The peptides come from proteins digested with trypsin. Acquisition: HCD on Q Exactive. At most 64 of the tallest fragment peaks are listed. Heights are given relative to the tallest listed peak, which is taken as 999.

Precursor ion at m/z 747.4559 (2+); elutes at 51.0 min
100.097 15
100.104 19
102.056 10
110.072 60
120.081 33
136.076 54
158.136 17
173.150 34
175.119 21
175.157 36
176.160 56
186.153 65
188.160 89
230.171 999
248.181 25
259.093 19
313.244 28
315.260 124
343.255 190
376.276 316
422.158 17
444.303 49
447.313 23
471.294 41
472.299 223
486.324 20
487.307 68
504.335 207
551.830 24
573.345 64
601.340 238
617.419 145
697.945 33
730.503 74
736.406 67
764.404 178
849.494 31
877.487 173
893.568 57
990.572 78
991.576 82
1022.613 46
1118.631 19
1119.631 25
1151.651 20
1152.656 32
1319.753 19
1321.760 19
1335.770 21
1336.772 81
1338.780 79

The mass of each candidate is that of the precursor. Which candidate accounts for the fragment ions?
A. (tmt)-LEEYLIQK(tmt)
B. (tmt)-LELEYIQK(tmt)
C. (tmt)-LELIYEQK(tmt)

A - (tmt)-LEEYLIQK(tmt).

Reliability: 0.99
Annotated peaks: 102.056 -> immonium E | 136.076 -> immonium Y | 230.171 -> whole tag | 259.093 -> internal EE | 315.260 -> a1 | 343.255 -> b1 | 376.276 -> y1 | 422.158 -> internal EEY | 444.303 -> a2 | 472.299 -> b2 | 486.324 -> y2-H2O | 487.307 -> y2-NH3 | 504.335 -> y2 | 573.345 -> a3 | 601.340 -> b3 | 617.419 -> y3 | 730.503 -> y4 | 736.406 -> a4 | 764.404 -> b4 | 849.494 -> a5 | 877.487 -> b5 | 893.568 -> y5 | 990.572 -> b6 | 991.576 -> b6+i | 1022.613 -> y6 | 1118.631 -> b7 | 1119.631 -> b7+i | 1151.651 -> y7